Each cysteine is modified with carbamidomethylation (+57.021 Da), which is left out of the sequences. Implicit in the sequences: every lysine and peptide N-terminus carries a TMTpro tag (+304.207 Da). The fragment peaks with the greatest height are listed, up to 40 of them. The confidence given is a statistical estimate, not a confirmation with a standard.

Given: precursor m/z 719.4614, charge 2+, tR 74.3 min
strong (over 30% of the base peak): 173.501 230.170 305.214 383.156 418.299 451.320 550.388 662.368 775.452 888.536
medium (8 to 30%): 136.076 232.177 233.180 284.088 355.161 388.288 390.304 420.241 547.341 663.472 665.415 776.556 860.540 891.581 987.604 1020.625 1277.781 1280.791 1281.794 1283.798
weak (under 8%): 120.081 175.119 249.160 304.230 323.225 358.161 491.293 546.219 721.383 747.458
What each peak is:
- y(1) +K, 451.320
- y(2) +V, 550.388
- y(3) +I, 663.472
- y(4) +L, 776.556
- y(5) +D, 891.581
- y(6) +E, 1020.625
- b(1) +L, 418.299
- b(2) +E, 547.341
- b(3) +D, 662.368
- b(4) +L, 775.452
- b(5) +I, 888.536
- b(6) +V, 987.604
- a(1), 390.304
- a(4), 747.458
- a(5), 860.540
- internal-EDL, 358.161
- whole tag, 305.214
Rank 1: LEDLIVK
Confidence: 0.99
Chemical formula: C54[13C]14H118N10[15N]4O18
Monoisotopic mass: 1436.9100 Da
Mass error: -1.2 ppm
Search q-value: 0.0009
Order taken from the database: none

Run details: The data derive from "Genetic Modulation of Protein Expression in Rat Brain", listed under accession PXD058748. In terms of species, the sample is from Rattus norvegicus. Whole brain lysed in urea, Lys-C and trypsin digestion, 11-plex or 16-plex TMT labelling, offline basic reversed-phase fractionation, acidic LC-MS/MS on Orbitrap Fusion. Recorded for this sample: material: whole brain. The proteins were cleaved with trypsin. Acquisition details: instrument Orbitrap Fusion, fragmentation HCD.